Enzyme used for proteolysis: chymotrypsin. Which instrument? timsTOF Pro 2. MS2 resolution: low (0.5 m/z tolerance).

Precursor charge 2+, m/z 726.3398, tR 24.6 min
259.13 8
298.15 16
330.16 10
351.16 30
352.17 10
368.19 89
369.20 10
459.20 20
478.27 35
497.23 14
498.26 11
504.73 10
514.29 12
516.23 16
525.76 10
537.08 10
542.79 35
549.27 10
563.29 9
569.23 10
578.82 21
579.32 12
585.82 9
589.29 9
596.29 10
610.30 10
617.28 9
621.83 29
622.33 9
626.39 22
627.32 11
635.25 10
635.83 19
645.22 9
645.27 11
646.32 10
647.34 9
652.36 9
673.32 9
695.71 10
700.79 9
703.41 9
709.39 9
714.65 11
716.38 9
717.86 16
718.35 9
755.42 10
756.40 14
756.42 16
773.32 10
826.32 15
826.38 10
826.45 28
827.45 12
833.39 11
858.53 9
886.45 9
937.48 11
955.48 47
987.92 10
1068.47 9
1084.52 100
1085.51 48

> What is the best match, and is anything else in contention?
{"AAKNLQEAEEWY": "99%"}

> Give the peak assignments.
368.19 y2; 369.20 y2 isotope; 478.27 b9 2+; 497.23 y3; 498.26 b5; 542.79 b10 2+; 626.39 b6; 627.32 b6 isotope; 755.42 b7; 826.32 y6; 826.45 b8; 827.45 b8 isotope; 937.48 b9-H2O; 955.48 b9; 1084.52 b10; 1085.51 b10 isotope

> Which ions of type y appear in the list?
y2, y3 and y6.

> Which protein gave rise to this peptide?
Vimentin (VIM, P08670), residues 280 to 291 (shared; other genes: 1).